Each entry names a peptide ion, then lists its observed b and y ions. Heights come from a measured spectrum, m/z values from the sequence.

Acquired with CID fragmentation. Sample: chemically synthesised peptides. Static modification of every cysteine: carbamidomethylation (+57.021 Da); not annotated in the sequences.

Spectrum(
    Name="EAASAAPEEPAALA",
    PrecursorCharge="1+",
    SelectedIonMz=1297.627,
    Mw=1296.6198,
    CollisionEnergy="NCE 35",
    x=np.array([442.2660, 501.2303, 571.3086, 727.3257, 797.4039, 856.3683, 868.4411, 939.4782, 953.4211, 1024.4581, 1026.5103, 1095.4952, 1097.5474, 1208.5793]),
    ab=np.array([90, 20, 20, 30, 999, 270, 280, 40, 10, 70, 70, 290, 50, 629]),
    assignment=["y5", "b6", "y6", "b8", "y8", "b9", "y9", "y10", "b10", "b11", "y11", "b12", "y12", "b13"]
)

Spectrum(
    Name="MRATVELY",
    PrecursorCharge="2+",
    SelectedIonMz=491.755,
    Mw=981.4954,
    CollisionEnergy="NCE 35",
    x=np.array([182.0812, 288.1489, 295.1652, 344.6760, 401.2180, 424.2078, 460.2337, 523.2762, 559.3021, 688.3447, 695.3610, 801.4287]),
    ab=np.array([480, 20, 250, 20, 460, 70, 50, 10, 140, 290, 20, 999]),
    assignment=["y1", "b2", "y2", "b6^2+", "b7^2+", "y3", "b4", "y4", "b5", "b6", "y6", "b7"]
)

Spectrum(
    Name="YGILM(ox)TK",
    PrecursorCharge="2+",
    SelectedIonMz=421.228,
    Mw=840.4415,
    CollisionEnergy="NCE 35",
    x=np.array([147.1128, 221.0921, 248.1605, 311.1856, 334.1761, 395.1959, 447.2602, 508.2799, 594.2956, 621.3640, 678.3855, 695.3433]),
    ab=np.array([20, 350, 40, 110, 270, 180, 30, 999, 40, 569, 549, 10]),
    assignment=["y1", "b2", "y2", "y5^2+", "b3", "y3", "b4", "y4", "b5", "y5", "y6", "b6"]
)

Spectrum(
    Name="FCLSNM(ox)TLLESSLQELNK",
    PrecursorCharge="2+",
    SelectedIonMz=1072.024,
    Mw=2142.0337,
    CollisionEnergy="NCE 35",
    x=np.array([308.1064, 374.2398, 421.1904, 503.2824, 508.2224, 622.2654, 631.3409, 687.8774, 744.4250, 761.3951, 769.3008, 818.4166, 831.4570, 861.9326, 870.3484, 918.4891, 983.4325, 1047.5317, 1096.5166, 1160.6157, 1225.5592, 1273.6998, 1312.5912, 1374.7474, 1399.6232, 1512.7073, 1521.7828, 1635.8258, 1640.7659, 1722.8578, 1769.8085, 1835.9419, 1882.8925, 1996.9354]),
    ab=np.array([20, 80, 50, 190, 30, 30, 170, 20, 160, 10, 70, 20, 290, 10, 30, 999, 160, 709, 110, 799, 160, 240, 60, 240, 30, 50, 100, 90, 70, 130, 50, 50, 40, 10]),
    assignment=["b2", "y3", "b3", "y4", "b4", "b5", "y5", "y12^2+", "y6", "y13^2+", "b6", "y14^2+", "y7", "y15^2+", "b7", "y8", "b8", "y9", "b9", "y10", "b10", "y11", "b11", "y12", "b12", "b13", "y13", "y14", "b14", "y15", "b15", "y16", "b16", "b17"]
)

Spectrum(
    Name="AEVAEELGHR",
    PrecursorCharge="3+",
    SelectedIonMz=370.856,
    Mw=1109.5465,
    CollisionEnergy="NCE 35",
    x=np.array([175.1190, 201.0870, 300.1554, 406.2065, 455.7407, 520.2620]),
    ab=np.array([15, 134, 30, 224, 999, 75]),
    assignment=["y1", "b2", "b3", "y7^2+", "y8^2+", "y9^2+"]
)

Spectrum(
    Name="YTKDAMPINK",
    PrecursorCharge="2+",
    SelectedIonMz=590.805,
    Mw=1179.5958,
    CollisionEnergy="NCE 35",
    x=np.array([261.1557, 265.1183, 355.6625, 374.2398, 393.2133, 394.7022, 404.1889, 458.7497, 460.7310, 471.2926, 508.2402, 509.2735, 517.7524, 579.2773, 602.3331, 673.3702, 710.3178, 788.3971, 807.3705, 916.4921, 920.4546, 1017.5397, 1034.4976]),
    ab=np.array([190, 80, 20, 30, 90, 10, 50, 999, 50, 699, 240, 509, 130, 130, 230, 350, 480, 749, 50, 320, 190, 70, 170]),
    assignment=["y2", "b2", "b6^2+", "y3", "b3", "y7^2+", "b7^2+", "y8^2+", "b8^2+", "y4", "b4", "y9^2+", "b9^2+", "b5", "y5", "y6", "b6", "y7", "b7", "y8", "b8", "y9", "b9"]
)

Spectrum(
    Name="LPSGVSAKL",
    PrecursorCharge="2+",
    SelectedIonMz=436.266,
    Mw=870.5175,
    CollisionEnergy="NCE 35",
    x=np.array([132.1019, 211.1441, 260.1969, 287.6816, 298.1761, 331.2340, 355.1976, 370.7187, 379.7240, 418.2660, 454.2660, 517.3344, 541.2980, 574.3559, 612.3351, 661.3879, 740.4301, 758.4407]),
    ab=np.array([20, 130, 30, 20, 20, 40, 10, 100, 999, 130, 50, 30, 10, 70, 70, 340, 80, 160]),
    assignment=["y1", "b2", "y2", "y6^2+", "b3", "y3", "b4", "b8^2+", "y8^2+", "y4", "b5", "y5", "b6", "y6", "b7", "y7", "b8", "y8"]
)

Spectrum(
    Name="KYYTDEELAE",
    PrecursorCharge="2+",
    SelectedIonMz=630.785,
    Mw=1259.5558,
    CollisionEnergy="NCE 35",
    x=np.array([219.0975, 292.1656, 332.1816, 455.2289, 461.2242, 465.1980, 521.7401, 556.2766, 557.2586, 590.2668, 671.3035, 705.2938, 800.3461, 806.3414, 929.3887, 969.4047, 1042.4728, 1113.5099]),
    ab=np.array([210, 20, 60, 90, 60, 20, 220, 90, 609, 60, 80, 40, 100, 100, 240, 50, 869, 999]),
    assignment=["y2", "b2", "y3", "b3", "y4", "b7^2+", "b8^2+", "b4", "b9^2+", "y5", "b5", "y6", "b6", "y7", "b7", "y8", "b8", "b9"]
)

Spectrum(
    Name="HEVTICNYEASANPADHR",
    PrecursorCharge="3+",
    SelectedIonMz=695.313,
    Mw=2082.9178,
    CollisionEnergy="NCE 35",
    x=np.array([249.6246, 267.1088, 298.1510, 312.1779, 355.1725, 366.1772, 370.6734, 390.6910, 427.2048, 434.2070, 467.2249, 469.7256, 498.2419, 509.2266, 534.2469, 573.7479, 580.3090, 595.2947, 609.2664, 615.7785, 652.7824, 672.8000, 688.3010, 709.3376, 740.3396, 745.3224, 752.8153, 780.3748, 793.8488, 809.3574, 854.3825, 859.8812, 867.4067, 886.8809, 909.4154, 938.4438, 955.4103, 973.9367, 1017.4459, 1067.4865, 1146.4884, 1217.5255, 1375.5947, 1489.6376]),
    ab=np.array([84, 84, 70, 155, 28, 70, 28, 56, 84, 42, 56, 84, 42, 155, 42, 141, 239, 338, 98, 42, 113, 141, 98, 197, 113, 56, 141, 127, 28, 141, 169, 295, 141, 42, 999, 225, 42, 366, 98, 70, 70, 42, 14, 28]),
    assignment=["y4^2+", "b2", "y5^2+", "y2", "y6^2+", "b3", "b6^2+", "y7^2+", "y3", "y8^2+", "b4", "y9^2+", "y4", "b8^2+", "y10^2+", "b9^2+", "b5", "y5", "b10^2+", "y11^2+", "b11^2+", "y12^2+", "b12^2+", "y6", "b6", "b13^2+", "y13^2+", "y7", "b14^2+", "y14^2+", "b7", "y15^2+", "y8", "b16^2+", "y16^2+", "y9", "b17^2+", "y17^2+", "b8", "y10", "b9", "b10", "b12", "b13"]
)

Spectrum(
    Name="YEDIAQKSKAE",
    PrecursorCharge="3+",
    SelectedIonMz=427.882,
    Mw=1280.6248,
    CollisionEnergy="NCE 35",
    x=np.array([148.0604, 219.0975, 293.1132, 345.6927, 381.2112, 408.1401, 434.2245, 437.7533, 495.2667, 521.2242, 559.7880, 562.3195, 567.7931, 592.2613, 690.3781, 761.4152]),
    ab=np.array([20, 20, 170, 10, 80, 40, 30, 100, 999, 10, 470, 40, 40, 20, 10, 30]),
    assignment=["y1", "y2", "b2", "y6^2+", "y7^2+", "b3", "y4", "y8^2+", "y9^2+", "b4", "y10^2+", "y5", "b10^2+", "b5", "y6", "y7"]
)

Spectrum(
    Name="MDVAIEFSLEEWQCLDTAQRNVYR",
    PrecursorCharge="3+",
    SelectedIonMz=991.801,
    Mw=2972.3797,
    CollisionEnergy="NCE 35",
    x=np.array([346.1431, 417.1802, 418.2303, 453.7488, 504.2727, 530.2643, 561.7861, 618.3282, 659.3069, 698.3435, 707.3947, 762.3728, 806.3753, 835.4533, 855.4125, 893.4073, 906.4904, 919.9338, 984.4551, 1006.4914, 1007.5381, 1040.9971, 1084.5131, 1135.5339, 1158.0474, 1222.5686, 1235.6492, 1264.5765, 1279.1106, 1314.6292, 1318.6096, 1364.1635, 1421.6769, 1450.6559]),
    ab=np.array([30, 40, 20, 10, 30, 50, 20, 20, 50, 110, 20, 90, 60, 20, 200, 50, 30, 130, 60, 10, 60, 240, 490, 30, 629, 999, 50, 30, 440, 300, 10, 20, 40, 10]),
    assignment=["b3", "b4", "y6^2+", "y7^2+", "y8^2+", "b5", "y9^2+", "y10^2+", "b6", "y11^2+", "y5", "y12^2+", "b7", "y6", "y13^2+", "b8", "y7", "y14^2+", "y15^2+", "b9", "y8", "y16^2+", "y17^2+", "b10", "y18^2+", "y19^2+", "y10", "b11", "y20^2+", "y21^2+", "b22^2+", "y22^2+", "y23^2+", "b12"]
)

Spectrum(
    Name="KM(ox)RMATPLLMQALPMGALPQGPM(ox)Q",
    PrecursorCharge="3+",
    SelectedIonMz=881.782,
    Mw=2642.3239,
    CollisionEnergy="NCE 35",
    x=np.array([276.1376, 294.1118, 368.1856, 391.1646, 416.7120, 432.2387, 448.1860, 473.2541, 529.7961, 563.2792, 576.2446, 595.3163, 634.3163, 659.3456, 673.2974, 694.8642, 735.3640, 751.4062, 786.3815, 799.9326, 832.4168, 857.4186, 865.4528, 893.9636, 914.4400, 929.4821, 945.5009, 986.0242, 1034.5505, 1045.4805, 1058.5850, 1098.5798, 1127.0906, 1142.5333, 1175.6169, 1184.6040, 1189.6254, 1249.1346, 1255.6173, 1258.1217, 1317.6840, 1326.6544, 1454.7130, 1501.8052, 1585.7535, 1598.8579]),
    ab=np.array([20, 20, 10, 30, 20, 20, 60, 30, 60, 40, 20, 100, 20, 100, 420, 150, 160, 919, 110, 170, 100, 180, 220, 30, 50, 170, 50, 999, 50, 30, 50, 380, 270, 480, 40, 100, 30, 160, 60, 20, 20, 50, 40, 10, 10, 10]),
    assignment=["b2", "y2", "b6^2+", "y3", "b7^2+", "b3", "y4", "b8^2+", "b9^2+", "b4", "y5", "b10^2+", "b5", "b11^2+", "y6", "b12^2+", "b6", "b13^2+", "y7", "b14^2+", "b7", "y8", "b15^2+", "b16^2+", "y9", "b17^2+", "b8", "b18^2+", "b19^2+", "y10", "b9", "b20^2+", "b21^2+", "y11", "b22^2+", "y22^2+", "b10", "b23^2+", "y12", "y23^2+", "b11", "y13", "y14", "b13", "y15", "b14"]
)

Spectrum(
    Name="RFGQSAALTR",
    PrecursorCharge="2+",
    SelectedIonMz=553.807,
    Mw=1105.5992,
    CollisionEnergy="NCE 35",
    x=np.array([175.1190, 276.1666, 460.2878, 466.7511, 489.2568, 531.3250, 576.2889, 618.3569, 647.3260, 718.3631, 803.4370, 831.4471, 932.4948, 950.5054]),
    ab=np.array([375, 125, 125, 187, 125, 874, 125, 187, 375, 749, 749, 937, 874, 999]),
    assignment=["y1", "y2", "y4", "b9^2+", "b4", "y5", "b5", "y6", "b6", "b7", "y8", "b8", "b9", "y9"]
)